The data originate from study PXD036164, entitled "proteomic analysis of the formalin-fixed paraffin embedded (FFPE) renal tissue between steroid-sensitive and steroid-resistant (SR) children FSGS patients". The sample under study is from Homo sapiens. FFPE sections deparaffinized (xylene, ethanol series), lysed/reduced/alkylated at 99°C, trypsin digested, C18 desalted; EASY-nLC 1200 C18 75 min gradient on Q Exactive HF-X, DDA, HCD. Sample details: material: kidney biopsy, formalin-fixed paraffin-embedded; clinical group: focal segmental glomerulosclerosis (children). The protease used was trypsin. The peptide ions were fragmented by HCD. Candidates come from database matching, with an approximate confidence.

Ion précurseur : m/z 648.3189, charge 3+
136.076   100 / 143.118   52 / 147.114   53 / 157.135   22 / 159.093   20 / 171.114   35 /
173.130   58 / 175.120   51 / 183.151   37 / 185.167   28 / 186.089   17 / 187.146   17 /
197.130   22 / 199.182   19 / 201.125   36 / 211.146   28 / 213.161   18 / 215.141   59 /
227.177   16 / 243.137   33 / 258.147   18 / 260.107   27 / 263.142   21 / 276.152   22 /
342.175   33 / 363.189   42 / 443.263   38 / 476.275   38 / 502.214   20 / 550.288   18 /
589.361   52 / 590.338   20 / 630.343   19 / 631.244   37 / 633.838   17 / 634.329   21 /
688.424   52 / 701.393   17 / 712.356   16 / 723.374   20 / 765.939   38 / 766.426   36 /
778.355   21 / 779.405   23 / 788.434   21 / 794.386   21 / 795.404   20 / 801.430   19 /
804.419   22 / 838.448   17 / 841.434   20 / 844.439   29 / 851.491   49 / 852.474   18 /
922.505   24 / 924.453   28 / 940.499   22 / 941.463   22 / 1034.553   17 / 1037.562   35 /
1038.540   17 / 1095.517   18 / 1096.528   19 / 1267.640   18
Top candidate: GQK[+27.9949]C[+57.0215]EFQDAYVLLSEK
Confidence in the match: 0.85
Next best: none
Modified residues: formylation on K3 and carbamidomethylation on C4
Elemental formula: C85H131N21O29S
Precursor mass error: +10.6 ppm
Bonds covered: 12 of 15
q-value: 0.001
Observed mass: 1941.935 Da
Order not fixed by the main ion series: G1-Q2, F6-Q7, D8-A9
Assignments: 136.076 -> Y immonium; 147.114 -> y1; 688.424 -> y6; 589.361 -> y5; 851.491 -> y7; 363.189 -> y3; 476.275 -> y4; 631.244 -> b5; 1037.562 -> y9; 342.175 -> b3; 276.152 -> y2; 502.214 -> b4; 258.147 -> y2-H2O; 186.089 -> b2; 712.356 -> y12-H2O(2+)